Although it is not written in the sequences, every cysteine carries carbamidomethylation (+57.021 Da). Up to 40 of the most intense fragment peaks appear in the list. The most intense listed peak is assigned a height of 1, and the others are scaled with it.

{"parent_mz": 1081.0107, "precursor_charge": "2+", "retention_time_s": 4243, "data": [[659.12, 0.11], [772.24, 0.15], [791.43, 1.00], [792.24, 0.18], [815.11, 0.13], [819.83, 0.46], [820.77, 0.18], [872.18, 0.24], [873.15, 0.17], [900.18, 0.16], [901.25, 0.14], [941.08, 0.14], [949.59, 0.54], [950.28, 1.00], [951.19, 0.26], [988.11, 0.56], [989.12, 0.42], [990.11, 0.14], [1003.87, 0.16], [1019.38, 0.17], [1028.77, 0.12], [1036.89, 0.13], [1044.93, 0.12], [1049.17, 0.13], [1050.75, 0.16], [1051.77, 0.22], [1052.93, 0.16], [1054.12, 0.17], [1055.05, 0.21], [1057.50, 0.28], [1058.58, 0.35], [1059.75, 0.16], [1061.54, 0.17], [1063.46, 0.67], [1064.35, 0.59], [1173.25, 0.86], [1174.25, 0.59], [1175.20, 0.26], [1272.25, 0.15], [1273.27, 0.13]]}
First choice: FDPYGPPDVPGFGPGPGQFGR
Certainty: highly likely, 90%
Other possibilities: none close
Modified residues: none
Elemental formula: C102H137N25O28
Theoretical neutral mass: 2160.0065 Da
Error: +0.2 ppm
Bonds covered: 8 of 20
Measured neutral mass: 2160.007 Da
Residues the ladder does not order: F1-D2, P3-Y4, P6-D8, P10-G11, P14-R21
Annotation:
- 791.43: y16^2
- 950.28: y19^2
- 1173.25: y12
- 1174.25: y12 iso1
- 988.11: b9
- 819.83: y17^2
- 989.12: b9 iso1
- 872.18: y9
- 1019.38: y10
- 873.15: y9 iso1
- 1272.25: y13
- 815.11: y8
- 1273.27: y13 iso1
- 659.12: b6-H2O

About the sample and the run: The enzyme used for digestion was trypsin. Ions fragmented via CID. Expect fragment mass errors of up to 0.5 m/z.